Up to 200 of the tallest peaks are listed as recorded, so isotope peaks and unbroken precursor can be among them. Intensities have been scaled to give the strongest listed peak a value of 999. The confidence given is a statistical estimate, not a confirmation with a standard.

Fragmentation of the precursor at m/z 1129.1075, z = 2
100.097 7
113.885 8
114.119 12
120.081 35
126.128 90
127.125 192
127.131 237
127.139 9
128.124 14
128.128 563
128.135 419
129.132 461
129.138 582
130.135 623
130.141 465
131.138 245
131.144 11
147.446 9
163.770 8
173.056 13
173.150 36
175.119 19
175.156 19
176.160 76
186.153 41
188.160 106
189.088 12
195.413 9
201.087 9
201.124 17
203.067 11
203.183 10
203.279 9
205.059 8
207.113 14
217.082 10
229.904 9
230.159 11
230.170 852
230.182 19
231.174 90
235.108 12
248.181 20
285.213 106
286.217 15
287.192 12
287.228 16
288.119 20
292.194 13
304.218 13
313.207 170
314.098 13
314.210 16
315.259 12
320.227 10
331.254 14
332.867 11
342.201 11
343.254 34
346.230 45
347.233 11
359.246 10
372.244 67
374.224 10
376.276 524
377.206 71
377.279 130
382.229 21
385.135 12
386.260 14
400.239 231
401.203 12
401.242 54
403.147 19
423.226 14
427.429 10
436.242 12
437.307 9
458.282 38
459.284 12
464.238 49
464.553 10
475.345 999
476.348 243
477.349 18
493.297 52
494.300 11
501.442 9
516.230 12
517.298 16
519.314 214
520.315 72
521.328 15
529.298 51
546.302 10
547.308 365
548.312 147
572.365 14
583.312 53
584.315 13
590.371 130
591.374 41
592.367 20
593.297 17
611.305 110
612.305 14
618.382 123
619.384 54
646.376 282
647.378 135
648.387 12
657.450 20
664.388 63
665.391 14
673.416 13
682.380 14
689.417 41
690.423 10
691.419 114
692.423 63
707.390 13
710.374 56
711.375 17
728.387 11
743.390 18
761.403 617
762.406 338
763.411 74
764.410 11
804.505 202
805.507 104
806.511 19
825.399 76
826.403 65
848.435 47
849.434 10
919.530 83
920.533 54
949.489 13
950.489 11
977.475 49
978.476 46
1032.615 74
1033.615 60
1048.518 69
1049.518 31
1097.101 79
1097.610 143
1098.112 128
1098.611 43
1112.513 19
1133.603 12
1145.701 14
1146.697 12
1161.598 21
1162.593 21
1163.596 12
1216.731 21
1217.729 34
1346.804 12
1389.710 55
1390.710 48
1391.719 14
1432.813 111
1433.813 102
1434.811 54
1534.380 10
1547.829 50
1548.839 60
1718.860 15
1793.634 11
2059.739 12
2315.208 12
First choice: (tmt)-M(ox)SFVN(deam)SEAILDITDVK(tmt) (confidence 99%)
Chemical formula: C94[13C]8H167N19[15N]2O33S | Calculated mass: 2256.1965 Da | Bond coverage: 14 of 15 | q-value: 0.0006 | Source protein: Titin (Ttn, A2ASS6) | Protein positions: 4674-4689 | Order not fixed by the main ion series: S6-E7
Fragment ions:
475.345 y2
230.170 tag ion
130.135 reporter ion
761.403 b5-CH4SO
129.138 reporter ion
128.128 reporter ion
376.276 y1
130.141 reporter ion
129.132 reporter ion
128.135 reporter ion
547.308 b3-CH4SO
762.406 b5-CH4SO 13C
646.376 b4-CH4SO
131.138 reporter ion
476.348 y2 13C
127.131 reporter ion
400.239 b2-CH4SO
804.505 y5
127.125 reporter ion
548.312 b3-CH4SO 13C
1097.610 parent-CH4SO²⁺ 13C
647.378 b4-CH4SO 13C
377.279 y1 13C
590.371 y3
1098.112 parent-CH4SO²⁺ 13C2
691.419 y4
1432.813 y11
611.305 b3
805.507 y5 13C
1433.813 y11 13C
126.128 reporter ion
231.174 tag ion 13C
919.530 y6
1097.101 parent-CH4SO²⁺
825.399 b5
1032.615 y7
763.411 b5-CH4SO 13C2
377.206 b1
1048.518 b8-CH4SO
826.403 b5 13C
692.423 y4 13C
664.388 y10-H2O²⁺
1548.839 y12 13C
1033.615 y7 13C
710.374 b4
1389.710 b11-CH4SO
920.533 y6 13C
1434.811 y11 13C2
401.242 b2-CH4SO 13C
583.312 a3
1547.829 y12
464.238 b2
977.475 b7-CH4SO
1390.710 b11-CH4SO 13C
848.435 b6-CH4SO
978.476 b7-CH4SO 13C
1098.611 parent-CH4SO²⁺ 13C3
591.374 y3 13C
120.081 imm(F)
1049.518 b8-CH4SO 13C
1161.598 b9-CH4SO
1216.731 y9
1162.593 b9-CH4SO 13C
288.119 internal SEA
806.511 y5 13C2
403.147 internal N(deam)SEA
1112.513 b8
477.349 y2 13C2
593.297 b3-H2O
711.375 b4 13C
1718.860 b14-CH4SO
1145.701 y8
612.305 b3 13C
128.124 reporter ion
682.380 a4
1391.719 b11-CH4SO 13C2
572.365 y3-H2O
584.315 a3 13C
1163.596 b9-CH4SO 13C2
1146.697 y8 13C
648.387 b4-CH4SO 13C2
436.242 a2
401.203 internal SEAI
764.410 b5-CH4SO 13C3
131.144 reporter ion
342.201 internal ILD
359.246 y1-NH3
849.434 b6-CH4SO 13C
127.139 reporter ion

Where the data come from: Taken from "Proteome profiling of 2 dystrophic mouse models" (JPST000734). The sample under study is from Mus musculus. Sample details: strain: C57BL/6 background; material: tibialis anterior muscle; health: mixed: healthy and Duchenne muscular dystrophy models; time: 16 weeks of age; multiplexed genotypes: wild type, mdx, mdx52 (3 mice each); fraction: IEF fraction 01. The protease here was trypsin. MS2 spectra: HCD, acquired on Q Exactive.